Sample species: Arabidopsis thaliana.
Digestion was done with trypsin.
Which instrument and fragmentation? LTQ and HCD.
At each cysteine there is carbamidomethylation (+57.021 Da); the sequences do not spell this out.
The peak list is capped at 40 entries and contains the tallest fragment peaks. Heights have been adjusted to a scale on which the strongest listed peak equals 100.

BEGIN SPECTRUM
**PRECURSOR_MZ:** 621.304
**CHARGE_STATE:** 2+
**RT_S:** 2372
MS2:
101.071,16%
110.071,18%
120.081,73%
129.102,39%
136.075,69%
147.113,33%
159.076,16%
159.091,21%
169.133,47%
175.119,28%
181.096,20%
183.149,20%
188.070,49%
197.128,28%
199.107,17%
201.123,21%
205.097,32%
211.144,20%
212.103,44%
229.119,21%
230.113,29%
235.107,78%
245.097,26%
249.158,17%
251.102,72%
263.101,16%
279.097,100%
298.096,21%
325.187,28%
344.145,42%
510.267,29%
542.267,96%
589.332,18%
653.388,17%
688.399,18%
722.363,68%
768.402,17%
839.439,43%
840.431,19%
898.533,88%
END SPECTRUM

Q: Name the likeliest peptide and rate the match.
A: ASPM(+15.99)ADFIAFR
Confidence: 0.99
Other contenders: n/a

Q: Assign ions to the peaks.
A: Imm-F = 120.081, b2 = 159.076, y1 = 175.119, y9-CH4SO 2+ = 510.267, y9 2+ = 542.267, y6 = 768.402, y7 = 839.439

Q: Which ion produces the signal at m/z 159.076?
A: Ion b2 is the peak at m/z 159.076: the first 2 residues (AS), charge 1+.

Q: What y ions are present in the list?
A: y1, y6, y7 and y9.